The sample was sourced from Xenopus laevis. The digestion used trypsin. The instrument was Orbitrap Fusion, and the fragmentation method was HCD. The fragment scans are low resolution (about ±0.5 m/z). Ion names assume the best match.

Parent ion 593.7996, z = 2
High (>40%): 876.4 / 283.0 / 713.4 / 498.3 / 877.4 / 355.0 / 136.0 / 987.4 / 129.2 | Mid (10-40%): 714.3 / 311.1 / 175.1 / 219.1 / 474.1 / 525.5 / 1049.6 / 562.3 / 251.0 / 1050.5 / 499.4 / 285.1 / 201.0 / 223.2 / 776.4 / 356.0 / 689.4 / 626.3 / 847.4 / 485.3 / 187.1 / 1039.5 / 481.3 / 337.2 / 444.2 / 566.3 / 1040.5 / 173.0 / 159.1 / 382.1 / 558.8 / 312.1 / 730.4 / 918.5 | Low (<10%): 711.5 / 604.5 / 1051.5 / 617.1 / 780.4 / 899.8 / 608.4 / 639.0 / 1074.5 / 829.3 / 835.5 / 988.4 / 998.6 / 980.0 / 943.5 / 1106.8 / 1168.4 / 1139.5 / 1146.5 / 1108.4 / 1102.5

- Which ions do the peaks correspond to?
  y1 +R (175.1) | y4 +PLI (498.3) | y5 +Q (626.3) | y6 +S (713.4) | y7 +Y (876.4) | y8 +Y (1039.5) | b2 +M[+15.9949]Y (311.1) | b3 +Y (474.1) | y4-NH3 (481.3) | y5-H2O (608.4) | a2 (283.0) | imm Y (136.0) | y4 13C (499.4) | y6 13C (714.3) | y7 13C (877.4)

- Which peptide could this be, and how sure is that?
  M[+15.9949]YYSQPLIR
Confidence: 0.99
Not ruled out: -